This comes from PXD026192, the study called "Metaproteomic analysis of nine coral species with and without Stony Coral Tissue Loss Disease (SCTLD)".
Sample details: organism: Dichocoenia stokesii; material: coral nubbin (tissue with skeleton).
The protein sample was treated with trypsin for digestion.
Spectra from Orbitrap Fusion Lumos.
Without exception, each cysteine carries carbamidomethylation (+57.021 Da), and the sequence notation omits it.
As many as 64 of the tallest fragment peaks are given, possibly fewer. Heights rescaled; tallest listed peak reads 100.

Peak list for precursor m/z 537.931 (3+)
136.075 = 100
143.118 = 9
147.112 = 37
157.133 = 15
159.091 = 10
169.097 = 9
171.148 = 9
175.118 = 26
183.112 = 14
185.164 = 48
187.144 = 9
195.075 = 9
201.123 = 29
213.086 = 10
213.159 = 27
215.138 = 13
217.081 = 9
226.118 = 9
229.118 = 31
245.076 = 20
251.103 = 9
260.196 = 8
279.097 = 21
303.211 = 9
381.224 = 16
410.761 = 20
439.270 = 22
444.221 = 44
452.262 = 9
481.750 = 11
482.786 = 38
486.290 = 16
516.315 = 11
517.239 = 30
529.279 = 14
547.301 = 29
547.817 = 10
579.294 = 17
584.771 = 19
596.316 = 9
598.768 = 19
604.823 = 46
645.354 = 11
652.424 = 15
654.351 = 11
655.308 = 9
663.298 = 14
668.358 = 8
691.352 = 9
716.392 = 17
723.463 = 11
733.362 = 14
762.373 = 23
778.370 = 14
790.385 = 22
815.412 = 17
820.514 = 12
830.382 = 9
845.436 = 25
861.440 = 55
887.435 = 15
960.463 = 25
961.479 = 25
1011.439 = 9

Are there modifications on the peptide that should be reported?
Yes, the peptide has cyclisation to pyroglutamate on the N-terminus.

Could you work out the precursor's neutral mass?
M = (m/z − 1.00728) × 3 = 1610.771 Da.

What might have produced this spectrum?
(-17.03)-QEYDESGPAIVHRK
How sure: 99%
Next best: -

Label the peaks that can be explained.
136.075 Y immonium, 604.823 y_11 2+, 482.786 y_9 2+, 147.112 y_1, 547.301 y_10 2+, 439.270 y_8 2+, 410.761 y_7 2+, 652.424 y_5, 820.514 y_7, 723.463 y_6, 213.086 a_2, 596.316 y_11-NH3 2+, 303.211 y_2, 226.118 GPA internal
Probable second peptide in the scan: LDEAEANALK, charge 2, m/z 537.28; its peaks: 229.118 b_2, 260.196 y_2, 516.315 y_5, 645.354 y_6, 716.392 y_7, 845.436 y_8, 960.463 y_9